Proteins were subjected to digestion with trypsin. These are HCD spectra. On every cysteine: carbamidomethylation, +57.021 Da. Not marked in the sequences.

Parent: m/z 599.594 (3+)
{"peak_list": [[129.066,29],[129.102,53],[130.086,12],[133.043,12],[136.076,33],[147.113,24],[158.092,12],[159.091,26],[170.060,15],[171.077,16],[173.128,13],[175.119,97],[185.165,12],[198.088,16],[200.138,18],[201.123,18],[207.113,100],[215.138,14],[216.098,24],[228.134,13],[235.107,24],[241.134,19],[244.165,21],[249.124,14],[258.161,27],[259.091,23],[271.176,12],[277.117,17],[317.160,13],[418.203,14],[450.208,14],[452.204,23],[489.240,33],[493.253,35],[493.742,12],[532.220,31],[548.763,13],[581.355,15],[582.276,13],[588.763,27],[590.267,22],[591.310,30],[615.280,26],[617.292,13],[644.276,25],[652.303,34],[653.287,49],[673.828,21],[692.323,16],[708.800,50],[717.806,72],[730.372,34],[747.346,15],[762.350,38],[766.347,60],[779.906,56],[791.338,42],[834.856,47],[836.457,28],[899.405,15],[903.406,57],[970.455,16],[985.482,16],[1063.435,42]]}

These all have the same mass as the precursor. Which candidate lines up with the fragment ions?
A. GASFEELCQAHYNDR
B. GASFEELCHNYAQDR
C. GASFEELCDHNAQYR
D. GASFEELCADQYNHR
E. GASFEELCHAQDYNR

B, namely GASFEELCHNYAQDR. Count the b and y ions that match: 12 for A, 16 for B, 12 for C, 12 for D and 13 for E.

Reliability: firm
Ion assignments: 207.113: internal SF-CO | 175.119: y1 | 717.806: y11^2 | 766.347: y6 | 903.406: y7 | 708.800: y11-H2O^2 | 653.287: y10^2 | 834.856: y13^2 | 1063.435: y8 | 791.338: y12^2 | 652.303: y5 | 136.076: Y immonium | 489.240: y4 | 532.220: y8^2 | 129.066: b2 | 588.763: y9^2 | 644.276: y10-H2O^2 | 235.107: internal SF | 216.098: b3 | 452.204: y7^2 | 259.091: internal EE | 277.117: internal FE | 198.088: b3-H2O | 249.124: internal FE-CO | 418.203: y3 | 133.043: C(cam) immonium | 158.092: y1-NH3